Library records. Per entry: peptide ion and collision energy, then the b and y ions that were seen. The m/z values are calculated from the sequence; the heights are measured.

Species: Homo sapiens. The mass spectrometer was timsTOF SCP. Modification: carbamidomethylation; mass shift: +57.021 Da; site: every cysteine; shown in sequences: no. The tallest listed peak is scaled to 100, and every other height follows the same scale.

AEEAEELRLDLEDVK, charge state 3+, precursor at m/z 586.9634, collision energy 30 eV
779.902 -> 100 <y13 2+>
679.862 -> 83 <y11 2+>
715.380 -> 68 <y12 2+>
494.277 -> 65 <y8 2+>
246.181 -> 64 <y2>
550.819 -> 62 <y9 2+>
330.130 -> 56 <b3>
757.354 -> 53 <b13 2+>
603.335 -> 50 <y5>
831.446 -> 50 <y7>
361.208 -> 49 <y3>
490.251 -> 47 <y4>
772.336 -> 47 <b7>
844.423 -> 42 <y14 2+>
401.167 -> 42 <b4>
987.547 -> 32 <y8>

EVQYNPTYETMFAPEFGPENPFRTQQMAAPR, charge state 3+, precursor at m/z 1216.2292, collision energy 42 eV
1072.521 -> 100 <y19 2+>
520.240 -> 91 <b4>
1037.002 -> 80 <y18 2+>
1225.537 -> 77 <b10>
357.177 -> 64 <b3>
1262.099 -> 61 <y22 2+>
1564.224 -> 58 <y27 2+>
832.384 -> 46 <b7>
343.209 -> 36 <y3>
634.283 -> 31 <b5>

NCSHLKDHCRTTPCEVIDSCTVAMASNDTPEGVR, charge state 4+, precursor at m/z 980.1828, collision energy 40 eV
804.361 -> 100 <y15 2+>
905.391 -> 78 <y17 2+>
847.877 -> 76 <y16 2+>
804.362 -> 71 <b13 2+>
998.433 -> 68 <b16 2+>
1112.488 -> 42 <b18 2+>
624.288 -> 7 <y12 2+>

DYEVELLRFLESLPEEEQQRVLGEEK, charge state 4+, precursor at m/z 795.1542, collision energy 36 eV
785.889 -> 100 <y13 2+>
279.098 -> 89 <b2>
462.219 -> 73 <y4>
1080.545 -> 59 <y18 2+>
842.431 -> 57 <y14 2+>
804.419 -> 50 <b13 2+>
408.140 -> 49 <b3>
672.841 -> 49 <y11 2+>
639.840 -> 47 <b10 2+>
747.877 -> 43 <b12 2+>
950.468 -> 42 <y16 2+>
636.251 -> 39 <b5>
704.361 -> 38 <b11 2+>
885.947 -> 36 <y15 2+>
507.209 -> 36 <b4>
543.799 -> 36 <y9 2+>
1278.673 -> 36 <b10>
583.298 -> 35 <b9 2+>
509.764 -> 34 <b8 2+>
405.198 -> 33 <y3>
862.419 -> 31 <b7>
608.320 -> 27 <y10 2+>
575.304 -> 25 <y5>
830.473 -> 24 <y7>
749.335 -> 24 <b6>
1018.520 -> 22 <b8>
1165.589 -> 19 <b9>
276.155 -> 18 <y2>
674.372 -> 5 <y6>
737.363 -> 4 <y12 2+>
1215.633 -> 3 <y10>

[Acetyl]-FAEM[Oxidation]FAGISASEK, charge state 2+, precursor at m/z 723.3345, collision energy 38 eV
363.187 -> 100 <y3>
261.123 -> 62 <b2>
276.155 -> 55 <y2>
537.201 -> 53 <b4>
1083.482 -> 45 <b10>
1185.546 -> 27 <y11>

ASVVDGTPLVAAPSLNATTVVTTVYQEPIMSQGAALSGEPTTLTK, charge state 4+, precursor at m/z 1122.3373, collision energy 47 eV
563.340 -> 100 <y5>
939.515 -> 78 <b10>
630.309 -> 76 <b7>
933.489 -> 73 <y9>
623.338 -> 70 <y13 2+>
1046.573 -> 64 <y10>
472.240 -> 60 <b5>
1010.552 -> 60 <b11>
660.393 -> 54 <y6>
1373.727 -> 49 <y14>
846.457 -> 36 <y8>
1245.668 -> 17 <y13>

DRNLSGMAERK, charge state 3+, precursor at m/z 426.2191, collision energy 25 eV
503.294 -> 100 <y4>
643.316 -> 69 <b6>
303.214 -> 65 <y2>
386.178 -> 54 <b3>
974.436 -> 41 <b9>
432.257 -> 30 <y3>
691.356 -> 28 <y6>
778.388 -> 28 <y7>